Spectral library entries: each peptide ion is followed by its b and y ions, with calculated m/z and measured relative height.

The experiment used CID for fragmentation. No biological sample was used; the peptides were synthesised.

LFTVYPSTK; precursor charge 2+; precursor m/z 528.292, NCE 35
```
- 261.160 <26> b2
- 362.207 <10> b3
- 398.216 <5> y7++
- 432.245 <13> y4
- 461.276 <8> b4
- 595.309 <41> y5
- 624.339 <5> b5
- 694.377 <18> y6
- 795.425 <100> y7
- 942.493 <8> y8
```

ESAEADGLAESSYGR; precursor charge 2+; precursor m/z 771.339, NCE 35
```
- 232.140 <4> y2
- 288.119 <2> b3
- 395.204 <14> y3
- 417.162 <5> b4
- 470.230 <10> y9++
- 482.236 <28> y4
- 488.199 <5> b5
- 563.262 <2> y11++
- 569.268 <100> y5
- 603.226 <12> b6
- 627.784 <4> y12++
- 660.247 <3> b7
- 663.302 <9> y13++
- 698.310 <65> y6
- 844.368 <19> b9
- 882.432 <13> y8
- 939.453 <47> y9
- 973.411 <21> b10
- 1054.480 <51> y10
- 1060.443 <9> b11
- 1125.517 <35> y11
- 1147.475 <4> b12
- 1254.560 <9> y12
- 1310.538 <4> b13
- 1325.597 <1> y13
- 1367.560 <2> b14
```

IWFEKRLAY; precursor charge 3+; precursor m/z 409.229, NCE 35
```
- 182.081 <2> y1
- 300.171 <13> b2
- 325.703 <5> y5++
- 390.224 <1> y6++
- 463.758 <90> y7++
- 522.803 <4> b8++
- 556.798 <100> y8++
- 650.398 <1> y5
```

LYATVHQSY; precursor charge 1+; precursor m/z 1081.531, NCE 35
```
- 397.172 <3> y3
- 534.231 <65> y4
- 548.308 <4> b5
- 633.299 <9> y5
- 685.367 <49> b6
- 734.347 <17> y6
- 805.384 <21> y7
- 813.425 <100> b7
- 900.457 <60> b8
- 968.447 <3> y8
```

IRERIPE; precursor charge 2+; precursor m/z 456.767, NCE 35
```
- 245.113 <100> y2
- 257.653 <2> y4++
- 270.192 <14> b2
- 278.172 <98> b4++
- 322.174 <2> y5++
- 334.714 <17> b5++
- 358.197 <10> y3
- 383.240 <34> b6++
- 399.235 <28> b3
- 400.225 <23> y6++
- 514.298 <29> y4
- 555.336 <8> b4
- 643.341 <31> y5
- 668.420 <6> b5
- 765.473 <3> b6
```